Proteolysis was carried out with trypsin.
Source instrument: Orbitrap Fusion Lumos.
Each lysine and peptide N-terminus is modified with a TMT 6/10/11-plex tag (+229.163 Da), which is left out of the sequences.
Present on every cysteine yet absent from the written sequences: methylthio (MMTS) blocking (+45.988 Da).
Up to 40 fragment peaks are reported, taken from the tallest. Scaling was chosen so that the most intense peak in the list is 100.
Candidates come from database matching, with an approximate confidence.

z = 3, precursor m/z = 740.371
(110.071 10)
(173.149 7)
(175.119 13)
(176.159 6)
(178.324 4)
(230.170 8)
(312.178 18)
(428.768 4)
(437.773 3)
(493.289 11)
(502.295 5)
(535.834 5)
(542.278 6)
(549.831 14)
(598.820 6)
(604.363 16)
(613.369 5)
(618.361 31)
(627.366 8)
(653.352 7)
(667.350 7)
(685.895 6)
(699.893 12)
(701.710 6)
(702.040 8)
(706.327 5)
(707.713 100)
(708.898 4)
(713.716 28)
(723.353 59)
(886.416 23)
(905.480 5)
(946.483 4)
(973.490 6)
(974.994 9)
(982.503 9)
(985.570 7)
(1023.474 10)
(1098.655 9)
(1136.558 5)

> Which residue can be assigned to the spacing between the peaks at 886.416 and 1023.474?
The gap is 137.058, which matches histidine (H), residue mass 137.059.

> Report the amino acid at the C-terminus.
R, arginine.

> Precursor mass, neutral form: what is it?
Result 2218.091 Da; calc: (m/z − 1.00728) × 3.

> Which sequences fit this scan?
S[+79.9663]KAEELHYPQGEHR
Posterior probability: 99%

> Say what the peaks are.
175.119 y1
312.178 y2
723.353 y6
886.416 y7
1023.474 y8
1136.558 y9
542.278 b5++
598.820 b6++
667.350 b7++
706.327 y6-NH3
428.768 b4-H3PO4++
985.570 b5-H3PO4
493.289 b5-H3PO4++
1098.655 b6-H3PO4
549.831 b6-H3PO4++
618.361 b7-H3PO4++
699.893 b8-H3PO4++
905.480 b12-H3PO4++
707.713 precursor-H3PO4+++
110.071 H immonium
230.170 whole tag

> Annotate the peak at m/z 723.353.
Ion y6 is the peak at m/z 723.353: the last 6 residues (PQGEHR), charge 1+.

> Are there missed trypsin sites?
1 (after K2).

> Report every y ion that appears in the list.
y1, y2, y6, y7, y8 and y9.

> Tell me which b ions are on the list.
b5, b6 and b7.